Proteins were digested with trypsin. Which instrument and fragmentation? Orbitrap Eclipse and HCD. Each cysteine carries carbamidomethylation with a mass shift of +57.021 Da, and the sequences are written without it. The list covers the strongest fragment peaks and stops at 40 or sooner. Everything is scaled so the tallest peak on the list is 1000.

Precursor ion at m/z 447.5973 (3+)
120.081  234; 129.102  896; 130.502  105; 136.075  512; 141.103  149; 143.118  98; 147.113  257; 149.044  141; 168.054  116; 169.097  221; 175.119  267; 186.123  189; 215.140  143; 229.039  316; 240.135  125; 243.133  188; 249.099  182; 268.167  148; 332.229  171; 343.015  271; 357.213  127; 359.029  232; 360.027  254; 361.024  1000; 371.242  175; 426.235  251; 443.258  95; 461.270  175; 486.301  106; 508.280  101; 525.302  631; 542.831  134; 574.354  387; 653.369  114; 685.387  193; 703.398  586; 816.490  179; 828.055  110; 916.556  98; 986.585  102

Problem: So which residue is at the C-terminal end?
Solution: Residue: lysine (K).

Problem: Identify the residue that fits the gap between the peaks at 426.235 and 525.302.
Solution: Observed 99.067, residue mass 99.068, matched to valine (V).

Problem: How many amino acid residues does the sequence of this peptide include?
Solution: The peptide has 12 residues.

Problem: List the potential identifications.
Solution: KEPAVLELEGKK
Certainty: high

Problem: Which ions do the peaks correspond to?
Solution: 129.10 y(1)-18; 525.30 b(5); 703.40 y(6); 574.35 y(5); 147.11 y(1); 426.24 b(4); 169.10 b(3)-18^2+; 685.39 y(6)-18; 816.49 y(7); 461.27 y(4); 332.23 y(3); 268.17 int. PAV; 240.14 b(2)-18; 986.59 y(9); 508.28 b(5)-17; 443.26 y(4)-18

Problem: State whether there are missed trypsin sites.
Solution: 2 altogether: after K1 and K11.

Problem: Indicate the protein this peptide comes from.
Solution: Adenylyl cyclase-associated protein 1 (CAP1, Q01518), residues 317 to 328.

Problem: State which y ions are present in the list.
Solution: y1, y3, y4, y5, y6, y7 and y9.

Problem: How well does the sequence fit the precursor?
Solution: The error is -0.8 ppm relative to the theoretical m/z of 447.5976.